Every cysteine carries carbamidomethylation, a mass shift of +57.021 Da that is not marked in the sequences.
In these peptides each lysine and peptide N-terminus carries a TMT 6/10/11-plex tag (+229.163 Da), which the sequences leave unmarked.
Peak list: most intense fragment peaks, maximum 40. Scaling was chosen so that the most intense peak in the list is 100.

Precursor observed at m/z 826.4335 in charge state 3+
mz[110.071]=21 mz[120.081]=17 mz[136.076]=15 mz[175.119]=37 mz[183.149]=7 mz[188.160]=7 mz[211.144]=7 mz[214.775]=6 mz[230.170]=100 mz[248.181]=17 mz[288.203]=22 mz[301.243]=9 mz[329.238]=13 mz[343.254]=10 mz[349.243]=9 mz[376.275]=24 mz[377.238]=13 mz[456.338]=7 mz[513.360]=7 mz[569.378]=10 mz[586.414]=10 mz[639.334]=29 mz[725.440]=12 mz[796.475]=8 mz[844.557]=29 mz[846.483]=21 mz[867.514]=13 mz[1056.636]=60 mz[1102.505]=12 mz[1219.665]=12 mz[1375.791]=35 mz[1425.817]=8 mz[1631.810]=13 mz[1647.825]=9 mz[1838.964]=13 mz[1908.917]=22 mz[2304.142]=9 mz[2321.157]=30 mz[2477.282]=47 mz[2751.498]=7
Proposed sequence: FFDANYDGKDYNPLLAR
P(correct): 0.90
Competing matches: none
Calculated mass: 2476.2793 Da; Mass error: -0.2 ppm; Share of listed intensity explained: 52%; Bonds covered: 6 of 16; Taxon: Homo sapiens; Observed mass: 2476.279 Da
Ion assignments:
- 120.081: immonium F
- 136.076: immonium Y
- 175.119: y1
- 230.170: cleaved tag
- 349.243: a1
- 377.238: b1
- 569.378: y5
- 639.334: b3
- 846.483: y7
- 1102.505: b7
- 1375.791: y10
- 1631.810: b10
- 1838.964: y14
- 1908.917: b12
- 2477.282: p

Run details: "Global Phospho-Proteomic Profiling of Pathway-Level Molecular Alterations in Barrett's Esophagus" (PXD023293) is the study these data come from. The sample is from Homo sapiens. The sample: material: esophageal biopsy; multiplexed: Barrett's esophagus, paired adjacent normal and non-Barrett's control biopsies. The digesting enzyme was trypsin. Acquisition was done on Q Exactive HF-X. Fragments with a clear isotope pattern were recalculated as singly charged ions.